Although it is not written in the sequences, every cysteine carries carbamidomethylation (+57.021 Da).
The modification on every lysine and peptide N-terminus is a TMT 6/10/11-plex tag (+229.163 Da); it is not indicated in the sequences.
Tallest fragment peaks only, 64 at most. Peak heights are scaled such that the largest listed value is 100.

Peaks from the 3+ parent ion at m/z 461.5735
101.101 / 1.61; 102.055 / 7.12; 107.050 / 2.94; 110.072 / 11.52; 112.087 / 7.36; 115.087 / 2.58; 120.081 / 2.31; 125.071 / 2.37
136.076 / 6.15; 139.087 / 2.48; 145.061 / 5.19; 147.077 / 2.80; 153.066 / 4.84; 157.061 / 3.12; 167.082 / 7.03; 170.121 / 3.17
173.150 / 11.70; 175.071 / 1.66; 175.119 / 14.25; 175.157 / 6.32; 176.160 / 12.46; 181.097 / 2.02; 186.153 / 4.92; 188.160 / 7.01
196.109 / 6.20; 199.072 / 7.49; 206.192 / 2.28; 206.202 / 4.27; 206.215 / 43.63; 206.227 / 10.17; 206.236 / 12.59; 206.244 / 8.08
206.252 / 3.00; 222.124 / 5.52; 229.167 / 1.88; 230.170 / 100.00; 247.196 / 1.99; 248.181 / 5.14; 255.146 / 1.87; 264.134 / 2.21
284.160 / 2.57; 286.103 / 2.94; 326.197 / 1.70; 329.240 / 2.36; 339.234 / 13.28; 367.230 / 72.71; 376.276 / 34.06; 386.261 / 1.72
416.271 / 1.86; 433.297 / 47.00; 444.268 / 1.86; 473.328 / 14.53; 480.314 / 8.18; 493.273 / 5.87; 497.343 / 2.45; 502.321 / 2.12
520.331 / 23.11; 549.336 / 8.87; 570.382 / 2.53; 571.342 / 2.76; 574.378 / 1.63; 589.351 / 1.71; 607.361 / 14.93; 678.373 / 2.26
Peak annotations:
- tag ion, 230.170
- b1, 367.230
- y2, 433.297
- y1, 376.276
- y3, 520.331
- y4, 607.361
- a1, 339.234
- H immonium, 110.072
- b3-H3PO4, 549.336
- b2, 480.314
- E immonium, 102.055
- b4-H3PO4, 678.373
- y3-H2O, 502.321
- y2-NH3, 416.271
- y4-H2O, 589.351
First choice: HLS[Phospho]ESSGK
Conf.: fairly confident
Competing matches: HLSES[Phospho]SGK (doubtful)
The doubt is over which residue is modified.
Mass error: -1.6 ppm
Matched intensity: 56%
Backbone bonds with an ion: 6 of 7
Organism: Homo sapiens
Order not fixed by the main ion series: S3-E4

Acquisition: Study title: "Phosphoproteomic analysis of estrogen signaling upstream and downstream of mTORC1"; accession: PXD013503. Sample organism: Homo sapiens. Sample conditions: strain: MCF-7; material: cells; mixed conditions: estrogen; estrogen plus rapamycin. The mass spectrometer was Q Exactive.